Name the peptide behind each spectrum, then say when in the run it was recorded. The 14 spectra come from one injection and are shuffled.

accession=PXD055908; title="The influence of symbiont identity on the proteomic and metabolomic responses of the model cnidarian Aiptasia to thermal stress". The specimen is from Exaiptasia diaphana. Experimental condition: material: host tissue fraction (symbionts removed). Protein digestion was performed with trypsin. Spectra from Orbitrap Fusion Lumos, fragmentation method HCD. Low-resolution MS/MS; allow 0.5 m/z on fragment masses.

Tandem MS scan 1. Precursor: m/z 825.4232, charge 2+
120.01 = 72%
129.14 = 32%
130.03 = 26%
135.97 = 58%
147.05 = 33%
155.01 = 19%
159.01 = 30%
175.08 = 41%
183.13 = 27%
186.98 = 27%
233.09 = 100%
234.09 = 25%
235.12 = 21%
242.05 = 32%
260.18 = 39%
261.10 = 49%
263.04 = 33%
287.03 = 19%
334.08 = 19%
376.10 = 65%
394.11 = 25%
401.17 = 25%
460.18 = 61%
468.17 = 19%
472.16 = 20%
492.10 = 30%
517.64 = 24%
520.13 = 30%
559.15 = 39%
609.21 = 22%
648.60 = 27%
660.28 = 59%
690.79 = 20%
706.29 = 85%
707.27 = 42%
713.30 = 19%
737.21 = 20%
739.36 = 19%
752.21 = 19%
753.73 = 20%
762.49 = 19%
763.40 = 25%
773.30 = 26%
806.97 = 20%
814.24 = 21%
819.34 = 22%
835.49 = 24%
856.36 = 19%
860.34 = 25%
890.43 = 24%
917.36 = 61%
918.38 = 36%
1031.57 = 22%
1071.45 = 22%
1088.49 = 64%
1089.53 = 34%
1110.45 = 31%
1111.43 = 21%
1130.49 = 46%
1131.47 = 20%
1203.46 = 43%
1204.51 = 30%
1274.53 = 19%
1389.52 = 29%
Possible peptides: {"IFDADGNGSITVAELK": "almost certain"}
Ion assignments: 120.01 -> immonium F, 147.05 -> y1, 233.09 -> a2, 242.05 -> y2-H2O, 260.18 -> y2, 261.10 -> b2, 376.10 -> b3, 460.18 -> y4, 559.15 -> y5, 660.28 -> y6, 773.30 -> y7, 860.34 -> y8, 917.36 -> y9, 918.38 -> y9 iso1, 1031.57 -> y10, 1071.45 -> y11-NH3, 1088.49 -> y11, 1089.53 -> y11 iso1, 1203.46 -> y12, 1204.51 -> y12 iso1, 1274.53 -> y13, 1389.52 -> y14
Recorded at 66.6 min

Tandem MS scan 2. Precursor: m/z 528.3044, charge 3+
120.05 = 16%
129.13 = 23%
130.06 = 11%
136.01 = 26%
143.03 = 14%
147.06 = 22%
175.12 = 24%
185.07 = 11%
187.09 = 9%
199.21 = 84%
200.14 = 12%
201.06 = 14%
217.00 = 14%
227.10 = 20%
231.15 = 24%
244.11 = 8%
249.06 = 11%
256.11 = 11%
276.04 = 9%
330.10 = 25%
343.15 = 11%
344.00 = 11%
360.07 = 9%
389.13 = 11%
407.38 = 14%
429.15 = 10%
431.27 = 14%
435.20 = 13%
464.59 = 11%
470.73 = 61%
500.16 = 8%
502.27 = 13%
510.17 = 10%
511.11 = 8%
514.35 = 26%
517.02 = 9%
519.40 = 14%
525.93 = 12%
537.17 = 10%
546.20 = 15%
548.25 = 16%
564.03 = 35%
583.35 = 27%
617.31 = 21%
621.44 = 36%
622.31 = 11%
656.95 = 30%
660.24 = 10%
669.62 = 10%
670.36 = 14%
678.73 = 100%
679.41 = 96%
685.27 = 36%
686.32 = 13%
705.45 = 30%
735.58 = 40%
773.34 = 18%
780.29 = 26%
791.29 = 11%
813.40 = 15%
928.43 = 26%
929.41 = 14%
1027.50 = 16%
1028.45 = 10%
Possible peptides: {"LIDDVVDKHILFR": "almost certain"}
Ion assignments: 120.05 -> immonium F, 175.12 -> y1, 199.21 -> a2, 227.10 -> b2, 343.15 -> y5²⁺ or y8³⁺, 407.38 -> y6²⁺, 429.15 -> a4, 435.20 -> y3, 514.35 -> y8²⁺, 548.25 -> y4, 564.03 -> y9²⁺, 621.44 -> y10²⁺, 678.73 -> y11²⁺, 685.27 -> y5, 686.32 -> y5 iso1, 735.58 -> y12²⁺, 813.40 -> y6, 928.43 -> y7, 929.41 -> y7 iso1, 1027.50 -> y8, 1028.45 -> y8 iso1
Recorded at 63.3 min

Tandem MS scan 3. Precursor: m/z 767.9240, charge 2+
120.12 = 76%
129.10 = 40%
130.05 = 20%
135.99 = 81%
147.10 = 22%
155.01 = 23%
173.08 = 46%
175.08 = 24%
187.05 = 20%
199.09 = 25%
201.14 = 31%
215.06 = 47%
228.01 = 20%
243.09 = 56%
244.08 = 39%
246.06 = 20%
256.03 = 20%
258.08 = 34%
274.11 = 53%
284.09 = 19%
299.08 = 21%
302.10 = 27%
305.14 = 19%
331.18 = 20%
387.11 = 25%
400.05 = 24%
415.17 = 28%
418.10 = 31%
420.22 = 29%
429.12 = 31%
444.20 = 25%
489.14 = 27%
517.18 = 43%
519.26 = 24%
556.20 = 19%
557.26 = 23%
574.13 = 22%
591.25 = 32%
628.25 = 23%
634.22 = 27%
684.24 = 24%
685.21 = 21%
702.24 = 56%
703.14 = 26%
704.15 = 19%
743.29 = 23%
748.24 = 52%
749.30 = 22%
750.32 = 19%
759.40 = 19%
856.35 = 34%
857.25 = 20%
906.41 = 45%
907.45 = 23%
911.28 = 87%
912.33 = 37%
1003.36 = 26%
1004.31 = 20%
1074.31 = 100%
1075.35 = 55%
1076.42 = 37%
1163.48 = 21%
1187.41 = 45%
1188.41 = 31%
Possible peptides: {"LEESGIYDAIILAK": "almost certain"}
Ion assignments: 129.10 -> y1-H2O, 135.99 -> immonium Y, 147.10 -> y1, 215.06 -> a2, 243.09 -> b2, 331.18 -> y3, 444.20 -> y4, 557.26 -> y5, 628.25 -> y6, 743.29 -> y7, 906.41 -> y8, 1163.48 -> y11
Recorded at 77.6 min

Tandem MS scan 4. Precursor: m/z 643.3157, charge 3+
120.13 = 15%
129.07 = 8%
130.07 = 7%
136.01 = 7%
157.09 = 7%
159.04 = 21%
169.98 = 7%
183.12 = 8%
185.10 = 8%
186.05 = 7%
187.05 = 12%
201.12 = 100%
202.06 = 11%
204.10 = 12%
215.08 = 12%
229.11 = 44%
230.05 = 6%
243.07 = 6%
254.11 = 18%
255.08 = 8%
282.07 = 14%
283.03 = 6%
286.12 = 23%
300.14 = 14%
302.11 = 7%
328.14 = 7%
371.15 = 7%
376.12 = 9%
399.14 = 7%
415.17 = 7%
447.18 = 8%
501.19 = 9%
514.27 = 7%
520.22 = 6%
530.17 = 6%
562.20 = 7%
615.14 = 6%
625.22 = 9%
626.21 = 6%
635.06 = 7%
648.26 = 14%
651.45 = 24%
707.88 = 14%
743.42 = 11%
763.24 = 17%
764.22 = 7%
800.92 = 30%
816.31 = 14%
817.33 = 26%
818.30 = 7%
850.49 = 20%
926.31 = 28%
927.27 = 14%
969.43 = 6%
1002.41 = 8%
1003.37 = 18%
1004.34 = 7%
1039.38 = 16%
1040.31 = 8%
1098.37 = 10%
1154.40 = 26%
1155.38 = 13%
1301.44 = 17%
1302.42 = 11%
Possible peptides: {"DLVDAIFDLYDSNKDGK": "almost certain"}
Ion assignments: 120.13 -> immonium F, 129.07 -> y1-H2O, 136.01 -> immonium Y, 187.05 -> y2-NH3, 201.12 -> a2, 204.10 -> y2, 229.11 -> b2, 300.14 -> a3, 302.11 -> y3-NH3, 328.14 -> b3, 415.17 -> a4, 447.18 -> y4, 514.27 -> b5, 520.22 -> y9²⁺, 648.26 -> y6, 651.45 -> y11²⁺, 707.88 -> y12²⁺, 743.42 -> y13²⁺, 763.24 -> y7, 764.22 -> y7 iso1, 800.92 -> y14²⁺, 850.49 -> y15²⁺, 926.31 -> y8, 927.27 -> y8 iso1, 1002.41 -> b9, 1039.38 -> y9, 1040.31 -> y9 iso1, 1154.40 -> y10, 1155.38 -> y10 iso1, 1301.44 -> y11, 1302.42 -> y11 iso1
Recorded at 84.2 min

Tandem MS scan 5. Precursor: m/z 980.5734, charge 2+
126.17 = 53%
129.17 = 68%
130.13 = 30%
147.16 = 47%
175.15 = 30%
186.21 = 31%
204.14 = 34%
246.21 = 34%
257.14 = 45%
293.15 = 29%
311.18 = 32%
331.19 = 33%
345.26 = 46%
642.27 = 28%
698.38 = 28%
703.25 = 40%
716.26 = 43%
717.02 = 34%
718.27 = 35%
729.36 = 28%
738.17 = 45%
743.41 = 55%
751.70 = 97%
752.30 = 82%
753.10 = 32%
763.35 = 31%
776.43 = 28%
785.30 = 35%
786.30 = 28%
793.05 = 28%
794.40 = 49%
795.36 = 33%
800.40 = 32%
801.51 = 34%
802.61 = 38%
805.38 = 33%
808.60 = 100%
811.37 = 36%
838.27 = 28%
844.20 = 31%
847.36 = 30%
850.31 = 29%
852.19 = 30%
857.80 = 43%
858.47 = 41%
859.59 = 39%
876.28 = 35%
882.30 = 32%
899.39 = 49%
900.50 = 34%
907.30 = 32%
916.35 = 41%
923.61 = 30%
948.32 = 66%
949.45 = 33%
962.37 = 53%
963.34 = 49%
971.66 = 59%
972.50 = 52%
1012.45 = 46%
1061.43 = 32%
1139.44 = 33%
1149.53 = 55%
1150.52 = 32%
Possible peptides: {"IKDVNQLHLNAGQAIVVK": "almost certain"}
Ion assignments: 147.16 -> y1, 246.21 -> y2, 345.26 -> y3, 698.38 -> b6, 785.30 -> y8, 802.61 -> y15²⁺, 811.37 -> b7, 899.39 -> y9, 900.50 -> y9 iso1, 948.32 -> b8, 949.45 -> b8 iso1, 971.66 -> prec-H2O²⁺, 1012.45 -> y10, 1061.43 -> b9, 1149.53 -> y11, 1150.52 -> y11 iso1
Recorded at 50.4 min

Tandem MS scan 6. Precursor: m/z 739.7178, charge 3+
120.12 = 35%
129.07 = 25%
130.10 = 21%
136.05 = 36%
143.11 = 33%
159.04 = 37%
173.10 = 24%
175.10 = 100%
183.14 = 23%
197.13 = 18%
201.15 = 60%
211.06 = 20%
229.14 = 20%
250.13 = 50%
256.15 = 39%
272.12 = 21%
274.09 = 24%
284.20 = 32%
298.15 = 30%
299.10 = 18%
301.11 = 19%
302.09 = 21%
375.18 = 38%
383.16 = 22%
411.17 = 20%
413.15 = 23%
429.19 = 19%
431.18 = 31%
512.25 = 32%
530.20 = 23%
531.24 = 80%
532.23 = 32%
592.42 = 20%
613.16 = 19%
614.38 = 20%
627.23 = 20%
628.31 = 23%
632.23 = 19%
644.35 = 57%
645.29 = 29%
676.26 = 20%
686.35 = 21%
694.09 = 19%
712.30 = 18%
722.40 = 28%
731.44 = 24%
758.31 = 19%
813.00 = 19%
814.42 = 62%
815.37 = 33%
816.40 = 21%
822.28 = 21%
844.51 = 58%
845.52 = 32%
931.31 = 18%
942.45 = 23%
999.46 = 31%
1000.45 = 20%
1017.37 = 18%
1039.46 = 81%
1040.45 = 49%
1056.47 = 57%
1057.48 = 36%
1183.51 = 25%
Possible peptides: {"EVSITPSNM(ox)WGGQGLLGVSIR": "almost certain"}
Ion assignments: 159.04 -> immonium W, 175.10 -> y1, 201.15 -> a2, 211.06 -> b2-H2O, 229.14 -> b2, 298.15 -> b3-H2O, 375.18 -> y3, 411.17 -> b4-H2O, 429.19 -> b4, 512.25 -> b5-H2O, 530.20 -> b5, 531.24 -> y5, 532.23 -> y5 iso1, 627.23 -> b6, 644.35 -> y6, 645.29 -> y6 iso1, 686.35 -> a7 or y13-H2O²⁺, 814.42 -> y8, 815.37 -> y8 iso1, 844.51 -> y16²⁺, 942.45 -> y9, 999.46 -> y10, 1000.45 -> y10 iso1, 1056.47 -> y11, 1057.48 -> y11 iso1
Recorded at 83.6 min

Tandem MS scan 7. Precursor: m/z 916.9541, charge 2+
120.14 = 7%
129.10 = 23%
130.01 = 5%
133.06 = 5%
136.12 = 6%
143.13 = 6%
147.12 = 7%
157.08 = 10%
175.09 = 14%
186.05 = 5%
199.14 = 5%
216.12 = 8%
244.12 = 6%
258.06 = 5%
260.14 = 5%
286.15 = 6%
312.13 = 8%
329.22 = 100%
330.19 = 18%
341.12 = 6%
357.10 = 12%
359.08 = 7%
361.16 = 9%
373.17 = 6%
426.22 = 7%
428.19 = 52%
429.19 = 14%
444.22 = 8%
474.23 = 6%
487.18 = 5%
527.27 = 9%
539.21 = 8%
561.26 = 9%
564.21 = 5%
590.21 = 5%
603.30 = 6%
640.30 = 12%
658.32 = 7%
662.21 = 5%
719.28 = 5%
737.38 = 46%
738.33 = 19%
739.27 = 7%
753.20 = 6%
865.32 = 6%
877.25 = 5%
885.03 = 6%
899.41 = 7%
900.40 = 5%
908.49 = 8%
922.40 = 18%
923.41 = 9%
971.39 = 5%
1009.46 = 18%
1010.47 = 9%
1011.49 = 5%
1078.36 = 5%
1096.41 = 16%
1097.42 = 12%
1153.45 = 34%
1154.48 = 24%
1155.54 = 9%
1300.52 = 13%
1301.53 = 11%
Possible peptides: {"GVESC(cam)FGSSGQPLVVPGR": "almost certain"}
Ion assignments: 120.14 -> immonium F, 129.10 -> a2, 157.08 -> b2, 175.09 -> y1, 258.06 -> a3, 286.15 -> b3, 312.13 -> y3-NH3, 329.22 -> y3, 373.17 -> b4, 428.19 -> y4, 429.19 -> y4 iso1, 527.27 -> y5, 640.30 -> y6, 662.21 -> b6-H2O, 737.38 -> y7, 738.33 -> y7 iso1, 865.32 -> y8, 922.40 -> y9, 923.41 -> y9 iso1, 1009.46 -> y10, 1010.47 -> y10 iso1, 1078.36 -> b11-H2O, 1096.41 -> b11 or y11, 1153.45 -> y12, 1154.48 -> y12 iso1, 1300.52 -> y13, 1301.53 -> y13 iso1
Recorded at 61.6 min

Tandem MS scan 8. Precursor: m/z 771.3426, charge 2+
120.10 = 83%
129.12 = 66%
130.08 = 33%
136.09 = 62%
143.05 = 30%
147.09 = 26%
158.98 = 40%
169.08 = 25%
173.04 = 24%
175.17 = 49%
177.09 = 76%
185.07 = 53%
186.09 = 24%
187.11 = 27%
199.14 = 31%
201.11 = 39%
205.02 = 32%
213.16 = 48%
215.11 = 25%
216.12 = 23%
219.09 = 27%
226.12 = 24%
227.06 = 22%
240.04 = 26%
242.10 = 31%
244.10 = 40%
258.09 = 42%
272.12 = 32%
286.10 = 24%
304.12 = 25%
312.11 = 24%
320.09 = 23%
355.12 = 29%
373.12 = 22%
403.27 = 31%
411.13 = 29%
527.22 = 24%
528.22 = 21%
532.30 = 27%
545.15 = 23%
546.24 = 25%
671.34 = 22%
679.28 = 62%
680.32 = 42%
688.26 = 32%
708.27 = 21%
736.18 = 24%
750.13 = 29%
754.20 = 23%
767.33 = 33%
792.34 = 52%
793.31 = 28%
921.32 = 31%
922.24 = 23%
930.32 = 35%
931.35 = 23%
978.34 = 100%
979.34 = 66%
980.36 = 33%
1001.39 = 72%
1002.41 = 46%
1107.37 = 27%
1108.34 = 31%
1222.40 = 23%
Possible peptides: {"GFDDEGEIFEVER": "almost certain"}
Ion assignments: 120.10 -> immonium F, 175.17 -> y1, 177.09 -> a2, 187.11 -> b2-H2O, 205.02 -> b2, 286.10 -> y2-H2O, 304.12 -> y2, 320.09 -> b3, 403.27 -> y3, 532.30 -> y4, 679.28 -> y5, 750.13 -> b7, 792.34 -> y6, 793.31 -> y6 iso1, 921.32 -> y7, 922.24 -> y7 iso1, 978.34 -> y8, 979.34 -> y8 iso1, 1107.37 -> y9, 1222.40 -> y10
Recorded at 69.0 min

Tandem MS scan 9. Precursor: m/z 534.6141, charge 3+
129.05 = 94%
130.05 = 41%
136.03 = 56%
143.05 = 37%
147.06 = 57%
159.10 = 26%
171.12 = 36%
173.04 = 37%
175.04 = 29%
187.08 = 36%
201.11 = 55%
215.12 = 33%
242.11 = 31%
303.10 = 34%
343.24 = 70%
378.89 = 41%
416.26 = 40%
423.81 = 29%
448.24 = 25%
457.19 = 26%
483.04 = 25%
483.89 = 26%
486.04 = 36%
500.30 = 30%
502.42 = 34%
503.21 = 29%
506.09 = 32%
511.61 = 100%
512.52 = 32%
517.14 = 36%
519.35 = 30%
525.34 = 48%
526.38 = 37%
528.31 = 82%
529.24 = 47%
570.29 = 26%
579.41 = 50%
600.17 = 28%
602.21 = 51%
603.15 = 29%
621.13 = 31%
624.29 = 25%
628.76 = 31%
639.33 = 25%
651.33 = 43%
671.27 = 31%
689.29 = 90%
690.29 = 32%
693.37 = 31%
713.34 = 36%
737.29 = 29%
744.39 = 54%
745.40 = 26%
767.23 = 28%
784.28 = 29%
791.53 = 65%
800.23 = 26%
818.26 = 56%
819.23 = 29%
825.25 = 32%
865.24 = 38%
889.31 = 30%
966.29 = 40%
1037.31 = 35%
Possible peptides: {"KRDEALAESGELQR": "almost certain"}
Ion assignments: 143.05 -> b2²⁺, 175.04 -> y1, 303.10 -> y2, 416.26 -> y3, 448.24 -> b8-H2O²⁺, 457.19 -> b8²⁺, 600.17 -> b5, 602.21 -> y5, 689.29 -> y6, 690.29 -> y6 iso1, 713.34 -> b6, 737.29 -> y13²⁺, 784.28 -> b7, 818.26 -> y7, 819.23 -> y7 iso1, 889.31 -> y8
Recorded at 24.2 min

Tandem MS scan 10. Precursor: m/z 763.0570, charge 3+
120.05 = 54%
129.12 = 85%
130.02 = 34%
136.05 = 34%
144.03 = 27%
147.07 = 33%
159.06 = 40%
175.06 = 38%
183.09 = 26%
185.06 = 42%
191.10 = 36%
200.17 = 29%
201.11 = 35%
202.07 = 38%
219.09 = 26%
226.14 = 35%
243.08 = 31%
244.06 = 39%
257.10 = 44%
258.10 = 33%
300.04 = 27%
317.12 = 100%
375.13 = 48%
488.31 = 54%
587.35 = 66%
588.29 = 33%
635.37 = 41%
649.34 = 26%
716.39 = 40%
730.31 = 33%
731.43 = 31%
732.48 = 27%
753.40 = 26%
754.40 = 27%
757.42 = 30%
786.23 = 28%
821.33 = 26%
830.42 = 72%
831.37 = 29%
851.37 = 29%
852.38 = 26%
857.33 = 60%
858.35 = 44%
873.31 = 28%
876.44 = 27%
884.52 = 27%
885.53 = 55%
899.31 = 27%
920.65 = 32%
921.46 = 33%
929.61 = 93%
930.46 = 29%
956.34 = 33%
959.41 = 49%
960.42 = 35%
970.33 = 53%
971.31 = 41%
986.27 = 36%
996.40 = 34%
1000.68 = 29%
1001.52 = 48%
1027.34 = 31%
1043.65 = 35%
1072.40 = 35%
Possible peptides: {"SNDIAQQNKTDLENEVISIR": "almost certain"}
Ion assignments: 175.06 -> y1, 202.07 -> b2, 300.04 -> b3-NH3, 317.12 -> b3, 375.13 -> y3, 488.31 -> y4, 587.35 -> y5, 588.29 -> y5 iso1, 716.39 -> y6, 786.23 -> b14²⁺, 830.42 -> y7, 831.37 -> y7 iso1, 851.37 -> b15²⁺, 929.61 -> y16²⁺, 959.41 -> y8, 960.42 -> y8 iso1, 986.27 -> y17²⁺, 1000.68 -> b18²⁺, 1043.65 -> y18²⁺
Recorded at 61.6 min

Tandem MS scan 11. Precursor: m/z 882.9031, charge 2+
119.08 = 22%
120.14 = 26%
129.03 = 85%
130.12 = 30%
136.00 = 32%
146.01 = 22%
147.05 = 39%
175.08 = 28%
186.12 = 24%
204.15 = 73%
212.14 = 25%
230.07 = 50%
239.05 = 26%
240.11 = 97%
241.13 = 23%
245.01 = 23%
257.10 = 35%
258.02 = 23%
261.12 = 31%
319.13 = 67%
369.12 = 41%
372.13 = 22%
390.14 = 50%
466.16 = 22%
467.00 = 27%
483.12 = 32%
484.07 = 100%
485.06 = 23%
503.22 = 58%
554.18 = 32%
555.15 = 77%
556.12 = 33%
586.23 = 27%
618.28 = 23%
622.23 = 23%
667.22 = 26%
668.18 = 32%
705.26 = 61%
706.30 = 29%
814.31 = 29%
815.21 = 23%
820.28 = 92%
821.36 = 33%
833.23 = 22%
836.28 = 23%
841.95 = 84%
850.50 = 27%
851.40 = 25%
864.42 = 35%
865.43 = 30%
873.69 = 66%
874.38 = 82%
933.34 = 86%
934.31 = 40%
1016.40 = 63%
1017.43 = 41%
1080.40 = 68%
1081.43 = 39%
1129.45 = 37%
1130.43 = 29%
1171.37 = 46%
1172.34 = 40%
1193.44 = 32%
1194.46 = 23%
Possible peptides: {"QQEDALM(ox)IDSDLADGK": "almost certain"}
Ion assignments: 129.03 -> y1-H2O, 147.05 -> y1, 186.12 -> y2-H2O, 204.15 -> y2, 239.05 -> b2-H2O, 257.10 -> b2, 319.13 -> y3, 369.12 -> b3-NH3, 372.13 -> y4-H2O, 390.14 -> y4, 483.12 -> b4-H2O, 484.07 -> b4-NH3, 485.06 -> b4-NH3 iso1, 503.22 -> y5, 554.18 -> b5-H2O, 555.15 -> b5-NH3, 556.12 -> b5-NH3 iso1, 618.28 -> y6, 667.22 -> b6-H2O, 705.26 -> y7, 706.30 -> y7 iso1, 814.31 -> b7-H2O, 820.28 -> y8, 821.36 -> y8 iso1, 873.69 -> prec-H2O²⁺, 933.34 -> y9, 934.31 -> y9 iso1, 1080.40 -> y10, 1081.43 -> y10 iso1, 1129.45 -> b10-H2O, 1193.44 -> y11, 1194.46 -> y11 iso1
Recorded at 59.0 min

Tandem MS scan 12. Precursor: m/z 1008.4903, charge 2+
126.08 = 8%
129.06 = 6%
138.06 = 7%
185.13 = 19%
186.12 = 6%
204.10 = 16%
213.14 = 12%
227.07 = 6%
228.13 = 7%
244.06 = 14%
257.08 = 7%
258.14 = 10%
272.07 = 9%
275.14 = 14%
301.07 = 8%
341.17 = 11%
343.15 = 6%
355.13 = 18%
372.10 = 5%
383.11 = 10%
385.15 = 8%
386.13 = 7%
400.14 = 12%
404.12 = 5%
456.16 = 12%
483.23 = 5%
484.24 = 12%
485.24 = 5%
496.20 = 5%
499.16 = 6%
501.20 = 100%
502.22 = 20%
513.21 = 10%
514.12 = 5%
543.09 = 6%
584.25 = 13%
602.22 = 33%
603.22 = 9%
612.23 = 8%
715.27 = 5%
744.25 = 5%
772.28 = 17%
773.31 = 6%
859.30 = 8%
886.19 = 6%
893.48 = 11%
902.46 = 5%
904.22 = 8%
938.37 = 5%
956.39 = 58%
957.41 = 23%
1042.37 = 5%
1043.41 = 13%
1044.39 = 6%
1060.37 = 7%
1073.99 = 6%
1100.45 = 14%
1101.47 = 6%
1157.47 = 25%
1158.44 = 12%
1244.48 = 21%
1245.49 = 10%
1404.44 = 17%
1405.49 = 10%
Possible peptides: {"IVQDGVC(cam)SGGSPSGLTPEQK": "almost certain"}
Ion assignments: 129.06 -> y1-H2O, 185.13 -> a2, 213.14 -> b2, 257.08 -> y2-H2O, 258.14 -> y2-NH3, 275.14 -> y2, 341.17 -> b3, 404.12 -> y3, 456.16 -> b4, 483.23 -> y4-H2O, 484.24 -> y4-NH3, 496.20 -> b5-NH3, 501.20 -> y4, 502.22 -> y4 iso1, 513.21 -> b5, 514.12 -> b5 iso1, 584.25 -> a6 or y5-H2O, 602.22 -> y5, 603.22 -> y5 iso1, 612.23 -> b6, 715.27 -> y6, 744.25 -> a7, 772.28 -> b7 or y7, 893.48 -> y18-H2O²⁺, 902.46 -> y18²⁺, 938.37 -> y9-H2O, 956.39 -> y9, 957.41 -> y9 iso1, 1042.37 -> b11-H2O, 1043.41 -> y10, 1044.39 -> y10 iso1, 1060.37 -> b11, 1100.45 -> y11, 1101.47 -> y11 iso1, 1157.47 -> y12 or b12, 1244.48 -> y13 or b13, 1404.44 -> y14, 1405.49 -> y14 iso1
Recorded at 43.3 min

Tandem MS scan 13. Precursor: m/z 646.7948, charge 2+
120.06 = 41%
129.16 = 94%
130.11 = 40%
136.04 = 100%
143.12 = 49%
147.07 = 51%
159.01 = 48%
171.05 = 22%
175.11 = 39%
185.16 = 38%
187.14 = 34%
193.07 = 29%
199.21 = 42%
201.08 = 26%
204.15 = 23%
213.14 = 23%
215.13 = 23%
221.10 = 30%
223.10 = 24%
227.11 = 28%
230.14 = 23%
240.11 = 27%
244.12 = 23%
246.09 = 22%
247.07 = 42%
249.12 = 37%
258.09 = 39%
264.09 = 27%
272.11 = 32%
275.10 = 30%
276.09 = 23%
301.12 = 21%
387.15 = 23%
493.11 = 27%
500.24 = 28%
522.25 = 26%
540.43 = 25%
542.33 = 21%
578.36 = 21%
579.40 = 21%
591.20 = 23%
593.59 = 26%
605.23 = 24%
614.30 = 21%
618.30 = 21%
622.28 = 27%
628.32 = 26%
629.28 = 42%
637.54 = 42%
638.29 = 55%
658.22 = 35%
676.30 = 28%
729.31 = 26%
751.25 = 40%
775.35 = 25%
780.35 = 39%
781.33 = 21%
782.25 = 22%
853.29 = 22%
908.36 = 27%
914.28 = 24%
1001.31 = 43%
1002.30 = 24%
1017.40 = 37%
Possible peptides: {"QYSYEEAFQK": "almost certain"}
Ion assignments: 120.06 -> immonium F, 136.04 -> immonium Y, 147.07 -> y1, 264.09 -> a2, 275.10 -> y2 or b2-NH3, 493.11 -> y4, 542.33 -> b4, 605.23 -> y5-NH3, 622.28 -> y5, 637.54 -> prec-H2O²⁺, 751.25 -> y6, 782.25 -> b6-H2O, 853.29 -> b7-H2O, 914.28 -> y7, 1001.31 -> y8, 1002.30 -> y8 iso1
Recorded at 46.4 min

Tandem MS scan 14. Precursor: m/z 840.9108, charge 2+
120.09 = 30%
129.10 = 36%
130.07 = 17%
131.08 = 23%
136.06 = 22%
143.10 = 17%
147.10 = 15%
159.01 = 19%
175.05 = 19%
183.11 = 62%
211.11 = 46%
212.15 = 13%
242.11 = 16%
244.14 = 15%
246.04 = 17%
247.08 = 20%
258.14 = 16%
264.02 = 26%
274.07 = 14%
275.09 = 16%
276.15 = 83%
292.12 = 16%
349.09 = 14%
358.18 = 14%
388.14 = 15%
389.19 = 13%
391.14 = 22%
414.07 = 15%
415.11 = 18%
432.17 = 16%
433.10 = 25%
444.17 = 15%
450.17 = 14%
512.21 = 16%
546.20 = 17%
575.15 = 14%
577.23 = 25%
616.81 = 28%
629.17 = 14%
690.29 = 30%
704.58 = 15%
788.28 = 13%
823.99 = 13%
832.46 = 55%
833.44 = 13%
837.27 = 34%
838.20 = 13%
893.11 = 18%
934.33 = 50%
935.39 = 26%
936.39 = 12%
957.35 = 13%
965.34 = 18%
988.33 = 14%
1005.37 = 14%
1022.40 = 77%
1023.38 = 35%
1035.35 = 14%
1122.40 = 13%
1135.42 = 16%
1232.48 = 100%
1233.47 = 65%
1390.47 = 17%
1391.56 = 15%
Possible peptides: {"PLFSNSTPFDADIEK": "almost certain"}
Ion assignments: 120.09 -> immonium F, 129.10 -> y1-H2O, 147.10 -> y1, 183.11 -> a2, 211.11 -> b2, 258.14 -> y2-H2O, 276.15 -> y2, 358.18 -> b3, 389.19 -> y3, 575.15 -> y5, 629.17 -> b6-NH3, 690.29 -> y6, 837.27 -> y7, 838.20 -> y7 iso1, 934.33 -> y8, 935.39 -> y8 iso1, 1035.35 -> y9, 1122.40 -> y10
Recorded at 71.0 min